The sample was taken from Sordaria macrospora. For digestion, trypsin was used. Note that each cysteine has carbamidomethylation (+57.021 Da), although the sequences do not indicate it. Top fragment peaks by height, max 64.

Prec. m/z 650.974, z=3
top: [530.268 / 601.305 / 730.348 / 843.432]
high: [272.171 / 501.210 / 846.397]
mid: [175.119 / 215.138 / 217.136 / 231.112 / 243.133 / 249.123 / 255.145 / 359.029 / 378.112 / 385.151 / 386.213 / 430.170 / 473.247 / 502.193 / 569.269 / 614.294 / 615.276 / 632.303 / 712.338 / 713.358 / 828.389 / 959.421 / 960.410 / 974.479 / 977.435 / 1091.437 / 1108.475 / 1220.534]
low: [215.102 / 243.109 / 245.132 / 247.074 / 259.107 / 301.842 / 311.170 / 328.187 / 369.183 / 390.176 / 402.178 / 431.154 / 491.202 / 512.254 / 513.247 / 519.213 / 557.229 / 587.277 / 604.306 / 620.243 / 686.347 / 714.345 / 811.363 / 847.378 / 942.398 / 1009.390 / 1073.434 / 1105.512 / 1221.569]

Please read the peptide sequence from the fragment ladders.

Taking the precursor at m/z 650.974 with its charge of 3+, we get a neutral mass of 1949.900 Da.

Series: y; read from: C-terminus; start: water plus a proton (19.018):
y1 175.119: +156.101 = R
y2 272.171: +97.052 = P
y3 386.213: +114.042 = N
y4 473.247: +87.034 = S
y5 530.268: +57.021 = G
y6 601.305: +71.037 = A
y7 730.348: +129.043 = E
y8 843.432: +113.084 = L/I
y9 974.479: +131.047 = M
y10 1105.512: +131.033 = M
y11 1220.534: +115.022 = D
End of the y ladder to MH+: 730.37 = an unread stretch

b ladder, starting at 1.007 for a proton, read from the N-terminus:
b? 632.303: +631.296 = an unread stretch
b? 846.397: +214.094 = perhaps D + V (order unknown)
b? 977.435: +131.038 = M
b? 1108.475: +131.040 = M
b? 1221.569: +113.094 = L/I

b 632.303 plus y 1220.534 differs from the neutral mass plus two protons by 99.08 = V

Reading, N- to C-terminus: <631.296>VDMMLEAGSNPR (unresolved stretches are given as masses). Leu and Ile weigh the same, so both are written L.

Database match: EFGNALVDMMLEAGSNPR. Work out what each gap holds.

EFGNAL accounts for the 631.296 gap (calc. 631.297).
Whole peptide: calculated 1949.898 Da, measured 1949.900.

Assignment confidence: 0.99
Peaks accounted for:
175.119  y1
215.102  internal-VD
215.138  internal-LE-CO
217.136  internal-ML-CO
243.109  internal-GNA
243.133  internal-LE
245.132  internal-ML
247.074  internal-DM
249.123  a2
255.145  y2-NH3
259.107  b2-H2O
272.171  y2
328.187  internal-LVD
369.183  y3-NH3
378.112  internal-DMM
386.213  y3
390.176  internal-FGNA
430.170  b4-H2O
431.154  b4-NH3
473.247  y4
491.202  internal-DMML
501.210  b5-H2O
502.193  b5-NH3
512.254  y5-H2O
530.268  y5
601.305  y6
604.306  a6
614.294  b6-H2O
615.276  b6-NH3
632.303  b6
712.338  y7-H2O
713.358  b7-H2O
714.345  b7-NH3
730.348  y7
828.389  b8-H2O
843.432  y8
846.397  b8
959.421  b9-H2O
960.410  b9-NH3
974.479  y9
977.435  b9
1105.512  y10
1108.475  b10
1220.534  y11
1221.569  b11